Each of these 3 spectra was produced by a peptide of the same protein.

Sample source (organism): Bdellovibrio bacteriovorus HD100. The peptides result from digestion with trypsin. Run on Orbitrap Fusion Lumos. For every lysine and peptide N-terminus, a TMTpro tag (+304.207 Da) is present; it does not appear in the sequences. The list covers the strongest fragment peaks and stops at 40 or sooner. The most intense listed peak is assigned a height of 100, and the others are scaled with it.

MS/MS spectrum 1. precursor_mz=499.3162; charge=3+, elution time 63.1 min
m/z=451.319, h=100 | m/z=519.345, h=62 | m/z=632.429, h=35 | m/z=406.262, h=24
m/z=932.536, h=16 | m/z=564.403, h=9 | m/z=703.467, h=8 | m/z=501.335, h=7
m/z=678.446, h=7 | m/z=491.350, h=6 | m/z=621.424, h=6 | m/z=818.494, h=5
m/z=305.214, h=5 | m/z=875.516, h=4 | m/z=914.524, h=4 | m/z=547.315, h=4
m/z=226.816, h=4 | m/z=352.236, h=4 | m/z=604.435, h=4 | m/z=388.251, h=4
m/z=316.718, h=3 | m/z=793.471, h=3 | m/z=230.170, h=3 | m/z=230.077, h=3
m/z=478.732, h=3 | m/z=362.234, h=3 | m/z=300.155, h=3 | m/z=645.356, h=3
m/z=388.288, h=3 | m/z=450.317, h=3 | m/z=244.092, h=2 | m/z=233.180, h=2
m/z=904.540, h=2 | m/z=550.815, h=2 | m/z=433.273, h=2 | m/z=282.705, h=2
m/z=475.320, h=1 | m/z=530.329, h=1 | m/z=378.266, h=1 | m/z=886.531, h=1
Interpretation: TIIADGGIK, 99%
Annotated peaks:
y1+	451.319
y2+	564.403
y2++	282.705
y3+	621.424
y4+	678.446
y5+	793.471
b1+	406.262
b2+	519.345
b3+	632.429
b4+	703.467
b5+	818.494
b6+	875.516
b7+	932.536
b2-H2O+	501.335
b7-H2O+	914.524
a1+	378.266
a2+	491.350
a3+	604.435
a7+	904.540
int(DGG)	230.077
int(ADG)	244.092
int(IAD)	300.155
cleaved tag	305.214

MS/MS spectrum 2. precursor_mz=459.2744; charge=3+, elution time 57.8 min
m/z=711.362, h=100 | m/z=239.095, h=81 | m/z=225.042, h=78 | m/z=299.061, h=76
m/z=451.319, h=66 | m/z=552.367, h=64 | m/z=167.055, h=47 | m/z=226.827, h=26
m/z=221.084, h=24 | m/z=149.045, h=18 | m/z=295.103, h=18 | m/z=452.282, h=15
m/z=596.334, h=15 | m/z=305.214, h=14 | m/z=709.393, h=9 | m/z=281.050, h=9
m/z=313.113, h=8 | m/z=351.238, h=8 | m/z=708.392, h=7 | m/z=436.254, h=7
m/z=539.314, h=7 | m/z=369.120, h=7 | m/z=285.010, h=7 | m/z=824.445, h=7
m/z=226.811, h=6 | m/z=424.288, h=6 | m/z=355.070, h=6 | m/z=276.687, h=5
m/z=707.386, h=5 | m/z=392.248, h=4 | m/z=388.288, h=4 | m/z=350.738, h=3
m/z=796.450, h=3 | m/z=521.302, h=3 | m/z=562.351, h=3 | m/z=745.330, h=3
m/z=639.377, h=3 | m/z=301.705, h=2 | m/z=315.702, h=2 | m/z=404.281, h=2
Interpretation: FSGDITK, 99%
Annotated peaks:
y1+	451.319
y2+	552.367
y2++	276.687
b1+	452.282
b2+	539.314
b3+	596.334
b4+	711.362
b5+	824.445
b2-H2O+	521.302
a1+	424.288
a5+	796.450
cleaved tag	305.214

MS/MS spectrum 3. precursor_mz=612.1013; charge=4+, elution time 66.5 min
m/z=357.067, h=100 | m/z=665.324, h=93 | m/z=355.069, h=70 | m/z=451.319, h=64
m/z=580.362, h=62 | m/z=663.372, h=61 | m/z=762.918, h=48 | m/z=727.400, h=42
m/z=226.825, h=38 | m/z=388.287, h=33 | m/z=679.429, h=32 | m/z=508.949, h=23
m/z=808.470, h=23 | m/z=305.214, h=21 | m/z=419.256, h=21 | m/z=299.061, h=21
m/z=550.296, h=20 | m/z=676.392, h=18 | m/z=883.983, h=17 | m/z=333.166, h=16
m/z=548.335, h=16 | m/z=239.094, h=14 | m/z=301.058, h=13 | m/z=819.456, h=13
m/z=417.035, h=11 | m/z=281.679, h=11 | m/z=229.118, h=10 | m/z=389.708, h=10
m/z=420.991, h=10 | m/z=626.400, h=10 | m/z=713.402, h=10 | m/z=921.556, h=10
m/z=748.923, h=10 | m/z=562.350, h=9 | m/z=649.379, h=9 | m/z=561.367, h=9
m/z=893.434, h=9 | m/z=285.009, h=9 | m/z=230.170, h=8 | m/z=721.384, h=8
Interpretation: NMDIDKQALEVEK, 99%
Annotated peaks:
y1+	451.319
y2+	580.362
y3+	679.429
y4+	808.470
y5+	921.556
b1+	419.256
b2+	550.296
b3+	665.324
b5+	893.434
b6++	663.372
b7++	727.400
b8++	762.918
b9++	819.456
b10++	883.983
y2-H2O+	562.350
y2-H2O++	281.679
int(DI)	229.118
int(DK)	548.335
int(KQ)	561.367
int(DKQ)	676.392
cleaved tag	305.214

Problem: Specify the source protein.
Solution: Inosine-5'-monophosphate dehydrogenase (guaB, Q6MLD1).

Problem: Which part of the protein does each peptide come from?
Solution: NMDIDKQALEVEK (73-85), TIIADGGIK (332-340), FSGDITK (341-347).

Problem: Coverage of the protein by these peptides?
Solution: 6% (29 of 487 residues).